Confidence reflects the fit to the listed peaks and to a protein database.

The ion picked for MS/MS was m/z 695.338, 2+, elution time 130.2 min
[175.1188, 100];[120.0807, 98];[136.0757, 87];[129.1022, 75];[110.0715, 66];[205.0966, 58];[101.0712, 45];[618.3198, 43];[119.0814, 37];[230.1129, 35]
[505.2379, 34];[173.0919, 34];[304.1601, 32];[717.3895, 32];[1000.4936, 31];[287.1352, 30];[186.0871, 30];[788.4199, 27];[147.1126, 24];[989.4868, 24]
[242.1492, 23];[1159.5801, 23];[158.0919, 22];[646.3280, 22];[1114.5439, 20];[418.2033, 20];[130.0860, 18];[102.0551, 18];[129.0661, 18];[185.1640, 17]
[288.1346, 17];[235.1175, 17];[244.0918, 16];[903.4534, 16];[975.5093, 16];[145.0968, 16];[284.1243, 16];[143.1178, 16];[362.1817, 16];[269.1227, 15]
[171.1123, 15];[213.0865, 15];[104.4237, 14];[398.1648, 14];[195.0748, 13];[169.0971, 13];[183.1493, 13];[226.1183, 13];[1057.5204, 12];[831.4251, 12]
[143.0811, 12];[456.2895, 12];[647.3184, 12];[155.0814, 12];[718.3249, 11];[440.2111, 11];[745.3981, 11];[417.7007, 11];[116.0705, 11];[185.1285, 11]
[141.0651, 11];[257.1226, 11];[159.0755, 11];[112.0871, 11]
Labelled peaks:
y(1) +R	175.1188
y(4) +GAD	418.2033
y(5) +S	505.2379
y(6) +L	618.3198
y(7) +V	717.3895
y(8) +A	788.4199
y(9) +D	903.4534
y(10) +P	1000.4936
y(11) +G	1057.5204
y(12) +G	1114.5439
b(2) +FG	205.0966
y(1)-NH3	158.0919
GAG internal	186.0871
GAD internal	244.0918
PDA internal	284.1243
R-NH3 immonium	112.0871
F immonium	120.0807
Peptide call: FGAGGPDAVLSGADR
Match confidence: confident, 99%
Close rivals: n/a
Modified residues: none; Formula: C59H92N18O21; Theoretical neutral mass: 1388.6684 Da; Share of listed intensity explained: 37%; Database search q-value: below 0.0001; Species: Bordetella bronchiseptica; Precursor neutral mass: 1388.661 Da; Stretches of unproven order: F1-G2, G12-D14

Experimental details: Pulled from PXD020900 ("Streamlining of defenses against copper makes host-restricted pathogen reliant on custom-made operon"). Origin (species): Bordetella bronchiseptica. Recorded for this sample: material: cells; medium: Stainer-Scholte medium. The peptides come from proteins digested with trypsin. The spectra were recorded on Q Exactive.